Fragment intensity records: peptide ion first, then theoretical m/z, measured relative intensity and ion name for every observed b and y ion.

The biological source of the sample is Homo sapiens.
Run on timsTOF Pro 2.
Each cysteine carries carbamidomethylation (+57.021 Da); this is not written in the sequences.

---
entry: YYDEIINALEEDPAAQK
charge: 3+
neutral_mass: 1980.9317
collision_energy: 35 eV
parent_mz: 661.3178
x: [514.30, 571.20, 684.29, 706.38, 758.37, 887.41, 911.41, 982.45, 1000.49, 1185.57]
int: [78, 64, 58, 11, 46, 72, 100, 40, 58, 52]
assignment: ["y5", "b4", "b5", "y13(2+)", "y7", "y8", "b7", "b8", "y9", "y11"]

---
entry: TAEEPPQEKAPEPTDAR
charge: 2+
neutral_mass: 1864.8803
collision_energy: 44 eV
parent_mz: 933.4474
x: [559.28, 785.38, 856.42, 882.38, 984.51, 1010.48, 1113.55, 1338.66]
int: [84, 56, 50, 100, 65, 65, 77, 69]
assignment: ["y5", "y7", "y8", "b8", "y9", "b9", "y10", "y12"]

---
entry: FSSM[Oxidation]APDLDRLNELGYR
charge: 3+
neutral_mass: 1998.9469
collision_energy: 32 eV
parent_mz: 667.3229
x: [322.14, 469.18, 508.29, 510.78, 540.21, 624.84, 682.35, 730.88, 746.84, 751.37, 766.40, 839.91, 883.43, 926.95, 1136.50]
int: [31, 40, 34, 51, 27, 43, 12, 100, 5, 37, 46, 53, 46, 28, 15]
assignment: ["b3", "b4", "y4", "y8(2+)", "b5", "y10(2+)", "y11(2+)", "y12(2+)", "b13(2+)", "y6", "y13(2+)", "y14(2+)", "y15(2+)", "y16(2+)", "b10"]

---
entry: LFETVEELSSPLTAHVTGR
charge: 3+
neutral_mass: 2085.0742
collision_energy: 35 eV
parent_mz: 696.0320
x: [261.16, 333.19, 390.20, 432.26, 476.27, 491.25, 519.79, 563.30, 569.32, 590.32, 619.85, 640.35, 684.37, 741.40, 748.89, 798.42, 848.40, 848.95, 854.48, 913.47, 951.54, 1038.57, 1125.60, 1238.69, 1367.73, 1496.77]
int: [37, 19, 32, 47, 25, 20, 46, 100, 39, 21, 44, 24, 57, 34, 70, 33, 40, 55, 43, 30, 24, 36, 20, 12, 25, 22]
assignment: ["b2", "y3", "b3", "y4", "y9(2+)", "b4", "y10(2+)", "y11(2+)", "y5", "b5", "y12(2+)", "y6", "y13(2+)", "y7", "y14(2+)", "y15(2+)", "b7", "y16(2+)", "y8", "y17(2+)", "y9", "y10", "y11", "y12", "y13", "y14"]

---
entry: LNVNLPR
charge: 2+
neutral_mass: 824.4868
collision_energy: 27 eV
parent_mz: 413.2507
x: [272.17, 385.26, 499.30, 598.37, 712.41]
int: [66, 52, 59, 100, 59]
assignment: ["y2", "y3", "y4", "y5", "y6"]

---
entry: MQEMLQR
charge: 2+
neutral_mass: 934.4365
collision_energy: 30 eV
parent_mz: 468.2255
x: [303.18, 389.15, 547.30, 676.34, 804.40]
int: [88, 100, 87, 55, 55]
assignment: ["y2", "b3", "y4", "y5", "y6"]

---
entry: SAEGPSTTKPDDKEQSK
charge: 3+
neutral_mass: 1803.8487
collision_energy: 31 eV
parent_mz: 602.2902
x: [362.20, 619.34, 682.34, 730.86, 759.38, 823.90, 946.45, 1074.54]
int: [69, 17, 22, 100, 58, 63, 46, 44]
assignment: ["y3", "y5", "y12(2+)", "y13(2+)", "y14(2+)", "y15(2+)", "y8", "y9"]

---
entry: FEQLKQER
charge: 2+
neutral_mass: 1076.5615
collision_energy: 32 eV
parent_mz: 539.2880
x: [277.12, 304.16, 405.18, 432.22, 560.32, 673.40, 801.46, 930.50]
int: [21, 58, 48, 33, 100, 42, 29, 40]
assignment: ["b2", "y2", "b3", "y3", "y4", "y5", "y6", "y7"]